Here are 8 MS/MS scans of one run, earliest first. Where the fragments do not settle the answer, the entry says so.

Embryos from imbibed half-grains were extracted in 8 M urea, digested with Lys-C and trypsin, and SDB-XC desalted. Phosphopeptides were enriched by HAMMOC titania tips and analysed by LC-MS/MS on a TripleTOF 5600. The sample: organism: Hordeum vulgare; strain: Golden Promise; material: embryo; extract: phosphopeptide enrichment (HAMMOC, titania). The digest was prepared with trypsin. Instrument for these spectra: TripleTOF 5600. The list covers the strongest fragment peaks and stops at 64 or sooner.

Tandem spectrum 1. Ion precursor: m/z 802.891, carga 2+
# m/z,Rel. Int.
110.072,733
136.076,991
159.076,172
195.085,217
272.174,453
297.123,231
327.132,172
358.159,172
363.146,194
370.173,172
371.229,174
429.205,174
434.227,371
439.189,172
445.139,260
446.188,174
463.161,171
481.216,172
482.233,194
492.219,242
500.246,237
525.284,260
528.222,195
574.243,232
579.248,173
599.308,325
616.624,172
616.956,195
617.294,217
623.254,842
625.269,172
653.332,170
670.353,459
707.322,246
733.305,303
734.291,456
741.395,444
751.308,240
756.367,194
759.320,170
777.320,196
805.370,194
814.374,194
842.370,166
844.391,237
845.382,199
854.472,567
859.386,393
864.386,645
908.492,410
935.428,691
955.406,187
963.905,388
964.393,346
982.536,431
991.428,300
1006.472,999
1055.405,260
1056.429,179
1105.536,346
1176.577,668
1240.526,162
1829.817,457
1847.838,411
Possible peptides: {"ASQAAAVAAIQPSS[Phospho]PR": "90%", "ASQAAAVAAIQPS[Phospho]SPR": "10%"}
Same sequence; the site is what is uncertain.
Peaks accounted for, assuming the first: y9 1006.472; y5 623.254; y8 935.428; y11 1176.577; y7 864.386; b10 854.472; b8 670.353; y6-NH3 734.291; y2 272.174; b9 741.395; b11 982.536; y9-H3PO4 908.492; y10 1105.536; b7 599.308; y6-H2O 733.305; y5-H3PO4 525.284; y6 751.308; b6 500.246; b6-H2O 482.233; b5 429.205; b2 159.076; b8-NH3 653.332

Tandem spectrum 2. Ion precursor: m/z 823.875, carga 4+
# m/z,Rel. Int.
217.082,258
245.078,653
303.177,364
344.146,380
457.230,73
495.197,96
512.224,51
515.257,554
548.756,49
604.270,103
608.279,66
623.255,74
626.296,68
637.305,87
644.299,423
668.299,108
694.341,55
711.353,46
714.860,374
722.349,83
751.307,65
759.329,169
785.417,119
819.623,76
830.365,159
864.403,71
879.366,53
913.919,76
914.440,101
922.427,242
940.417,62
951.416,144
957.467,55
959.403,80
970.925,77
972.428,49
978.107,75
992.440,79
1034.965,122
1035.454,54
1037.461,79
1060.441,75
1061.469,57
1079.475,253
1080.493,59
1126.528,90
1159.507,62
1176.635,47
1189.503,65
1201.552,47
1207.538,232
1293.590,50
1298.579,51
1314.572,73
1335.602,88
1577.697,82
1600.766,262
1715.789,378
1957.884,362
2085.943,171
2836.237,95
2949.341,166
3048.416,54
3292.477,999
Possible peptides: no confident match

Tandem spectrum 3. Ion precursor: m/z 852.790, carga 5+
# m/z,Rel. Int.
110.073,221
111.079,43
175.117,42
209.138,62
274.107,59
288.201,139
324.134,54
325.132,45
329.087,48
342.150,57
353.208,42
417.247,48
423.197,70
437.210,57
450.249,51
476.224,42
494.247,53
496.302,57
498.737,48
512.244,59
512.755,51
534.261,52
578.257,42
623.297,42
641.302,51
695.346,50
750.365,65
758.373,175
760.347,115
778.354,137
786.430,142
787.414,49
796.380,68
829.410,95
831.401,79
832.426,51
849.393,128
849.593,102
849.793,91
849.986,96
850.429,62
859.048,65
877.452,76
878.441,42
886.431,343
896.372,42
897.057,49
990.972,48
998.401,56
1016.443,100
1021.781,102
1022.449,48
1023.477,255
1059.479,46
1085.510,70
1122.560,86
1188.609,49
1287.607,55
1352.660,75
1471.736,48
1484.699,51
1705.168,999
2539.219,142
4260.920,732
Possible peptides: {"EGLHGFHVHALGDTTN[Deamidated]GC[Carbamidomethyl]MSTGPHFNPAGHVHGAPEDEIR": "45%", "EGLHGFHVHALGDTTNGC[Carbamidomethyl]MSTGPHFN[Deamidated]PAGHVHGAPEDEIR": "35%", "EGLHGFHVHALGDTTNGC[Carbamidomethyl]MSTGPHFNPAGHVHGAPEDEIR at M+1": "5%"}
Deamidation and a 13C precursor both add about 1 Da.
Peaks accounted for, assuming the first: y8 886.431; y9 1023.477; imm H 110.073; y6 758.373; y2 288.201; b7 778.354; precursor-NH3^5 849.393; b7-H2O 760.347; precursor-NH3^5 isotope 849.593; y7 829.410; precursor-NH3^5 2nd isotope 849.793; y10 1122.560; b13-H2O 1352.660; b10 1085.510; a7 750.365; y9++ 512.244; b4 437.210; b10-H2O++ 534.261; b6 641.302; y14 1484.699; y3 417.247; b9-H2O++ 498.737; b14 1471.736; y1 175.117; b5-H2O 476.224; b6-H2O 623.297

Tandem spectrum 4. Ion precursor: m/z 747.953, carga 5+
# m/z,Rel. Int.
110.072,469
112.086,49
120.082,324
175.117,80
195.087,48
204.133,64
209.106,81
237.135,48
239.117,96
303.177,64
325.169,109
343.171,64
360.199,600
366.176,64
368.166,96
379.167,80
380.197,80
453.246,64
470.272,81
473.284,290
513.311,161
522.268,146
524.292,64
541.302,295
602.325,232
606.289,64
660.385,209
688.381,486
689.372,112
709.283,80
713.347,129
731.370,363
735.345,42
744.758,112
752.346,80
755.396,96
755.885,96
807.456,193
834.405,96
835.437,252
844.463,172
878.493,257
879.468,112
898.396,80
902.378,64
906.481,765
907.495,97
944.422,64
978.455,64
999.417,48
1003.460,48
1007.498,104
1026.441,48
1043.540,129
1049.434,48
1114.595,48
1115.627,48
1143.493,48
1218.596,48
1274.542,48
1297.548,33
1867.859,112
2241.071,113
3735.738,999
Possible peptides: {"TTDDAKREIAAFFAHVTHETGHMC[Carbamidomethyl]YIEEIGGAR at M+2": "90%"}
Peaks accounted for: y4 360.199; imm H 110.072; y7 731.370; imm F 120.082; y5 473.284; y6 602.325; y8 844.463; y7-H2O 713.347; int. REIA 470.272; y1 175.117; y3 303.177; y4-NH3 343.171; imm R-NH3 112.086; b22++ 1218.596

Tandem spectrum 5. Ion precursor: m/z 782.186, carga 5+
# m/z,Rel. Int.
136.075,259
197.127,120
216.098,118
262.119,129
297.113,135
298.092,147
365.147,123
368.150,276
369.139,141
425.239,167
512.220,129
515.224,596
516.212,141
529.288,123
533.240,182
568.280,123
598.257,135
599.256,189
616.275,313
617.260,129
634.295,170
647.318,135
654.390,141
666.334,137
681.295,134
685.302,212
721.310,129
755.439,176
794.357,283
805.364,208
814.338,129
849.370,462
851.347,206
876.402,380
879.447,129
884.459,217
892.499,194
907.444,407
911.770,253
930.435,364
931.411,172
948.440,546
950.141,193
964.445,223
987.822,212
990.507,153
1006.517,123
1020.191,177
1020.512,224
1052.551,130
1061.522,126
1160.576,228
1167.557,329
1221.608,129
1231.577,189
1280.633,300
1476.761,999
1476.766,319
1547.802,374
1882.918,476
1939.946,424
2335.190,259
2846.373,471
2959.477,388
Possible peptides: {"EAANFTSQVIIM[Oxidation]NHPGQIGN[Deamidated]GYAPVLDC[Carbamidomethyl]HTSHIAVK": "65%", "EAANFTSQVIIMNHP[Oxidation]GQIGN[Deamidated]GYAPVLDC[Carbamidomethyl]HTSHIAVK": "25%"}
Same sequence; the site is what is uncertain.
Peaks accounted for, assuming the first: y13 1476.761; b5-H2O 515.224; b9 948.440; y17 1882.918; y26 2846.373; b8 849.370; y18 1939.946; y27 2959.477; y14 1547.802; b9-H2O 930.435; y10 1167.557; b6-H2O 616.275; y11 1280.633; b4-H2O 368.150; imm Y 136.075; y22 2335.190; y25+++ 911.770; y16++ 884.459; y8 892.499; b5 533.240; y28+++ 1020.191; y7 755.439; b9-NH3 931.411; b6 634.295; int. PVLD 425.239; b4-NH3 369.139; y6 654.390; b5-NH3 516.212; y18+++ 647.318; y9 1052.551; int. NF 262.119; b6-NH3 617.260; b7 721.310; b10 1061.522; int. PV 197.127; int. SQ 216.098

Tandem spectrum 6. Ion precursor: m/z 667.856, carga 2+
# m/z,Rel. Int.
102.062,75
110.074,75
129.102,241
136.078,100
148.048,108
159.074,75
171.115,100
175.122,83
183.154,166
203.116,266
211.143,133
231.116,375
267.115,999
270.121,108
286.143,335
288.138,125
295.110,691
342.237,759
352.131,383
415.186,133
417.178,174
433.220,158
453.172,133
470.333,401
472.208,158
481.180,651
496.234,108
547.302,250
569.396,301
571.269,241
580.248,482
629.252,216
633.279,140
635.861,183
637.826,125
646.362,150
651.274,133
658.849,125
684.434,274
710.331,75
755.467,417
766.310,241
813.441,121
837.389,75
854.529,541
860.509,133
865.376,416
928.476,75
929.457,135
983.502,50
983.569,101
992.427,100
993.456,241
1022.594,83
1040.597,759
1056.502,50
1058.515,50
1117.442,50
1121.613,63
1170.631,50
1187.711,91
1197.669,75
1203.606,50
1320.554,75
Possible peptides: {"M[Oxidation]FGEVADVKPLL": "99%"}
Peaks accounted for: a2 267.115; y3 342.237; y10 1040.597; b2 295.110; b4 481.180; y8 854.529; b5 580.248; y7 755.467; b8 865.376; y4 470.333; b3 352.131; y5 569.396; y6 684.434; b7 766.310; b9 993.456; b4-CH4SO 417.178; b6-H2O 633.279; int. PL 211.143; b6 651.274; precursor-H2O++ 658.849; y9 983.569; y10-H2O 1022.594; y11-NH3 1170.631; b11 1203.606

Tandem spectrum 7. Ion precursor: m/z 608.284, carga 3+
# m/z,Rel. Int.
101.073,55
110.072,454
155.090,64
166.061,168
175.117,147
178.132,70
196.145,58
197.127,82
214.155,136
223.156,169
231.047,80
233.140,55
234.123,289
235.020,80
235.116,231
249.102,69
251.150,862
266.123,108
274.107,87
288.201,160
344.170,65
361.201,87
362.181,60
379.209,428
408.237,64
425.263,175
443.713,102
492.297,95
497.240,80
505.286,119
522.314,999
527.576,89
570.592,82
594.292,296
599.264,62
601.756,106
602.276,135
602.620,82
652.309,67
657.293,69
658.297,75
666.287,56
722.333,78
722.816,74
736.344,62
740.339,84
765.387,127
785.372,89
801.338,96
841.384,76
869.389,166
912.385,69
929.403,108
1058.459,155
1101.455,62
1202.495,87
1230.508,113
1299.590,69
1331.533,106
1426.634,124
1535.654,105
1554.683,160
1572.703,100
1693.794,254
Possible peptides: {"LHQITGDQC[Glutathione]PHLR": "90%"}
Peaks accounted for: y4 522.314; b2 251.150; imm H 110.072; b3 379.209; y3 425.263; a2 223.156; y2 288.201; y11-H2O 1554.683; y6 1058.459; y1 175.117; precursor-H2O+++ 602.276; b7 765.387; y10-H2O 1426.634; y4-NH3 505.286; y8 1230.508; int. HQ 266.123; y9 1331.533; b11 1535.654; y11 1572.703; b4 492.297; b3-H2O 361.201; y12+++ 570.592; y10++ 722.816; y3-NH3 408.237; b3-NH3 362.181; y9++ 666.287; imm Q 101.073; b2-H2O 233.140

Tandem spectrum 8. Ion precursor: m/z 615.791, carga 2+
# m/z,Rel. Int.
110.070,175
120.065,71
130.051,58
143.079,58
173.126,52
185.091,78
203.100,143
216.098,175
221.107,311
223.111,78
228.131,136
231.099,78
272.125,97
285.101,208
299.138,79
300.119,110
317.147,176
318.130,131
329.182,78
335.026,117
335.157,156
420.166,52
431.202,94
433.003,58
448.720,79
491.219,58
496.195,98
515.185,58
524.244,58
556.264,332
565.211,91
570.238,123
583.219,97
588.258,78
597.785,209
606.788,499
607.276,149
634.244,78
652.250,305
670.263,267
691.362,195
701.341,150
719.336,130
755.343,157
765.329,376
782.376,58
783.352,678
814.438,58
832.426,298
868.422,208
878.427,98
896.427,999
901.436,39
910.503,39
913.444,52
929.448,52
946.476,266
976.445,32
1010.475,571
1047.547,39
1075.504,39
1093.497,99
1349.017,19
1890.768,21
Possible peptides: {"HM[Oxidation]GPGSSIINTT": "95%"}
Peaks accounted for: b9 896.427; b8 783.352; b10 1010.475; precursor-H2O++ 606.788; b8-H2O 765.329; b11++ 556.264; b7-H2O 652.250; b9-CH4SO 832.426; b7 670.263; y10 946.476; b2 285.101; y3-H2O 317.147; imm H 110.070; int. NT 216.098; y3 335.157; precursor-NH3++ 607.276; y2-H2O 203.100; y3-NH3 318.130; b11-H2O 1093.497; b5 496.195; b9-H2O 878.427; b6 583.219; b6-H2O 565.211; b9++ 448.720; int. INT 329.182; y1 120.065; y10-NH3 929.448; y11-H2O 1075.504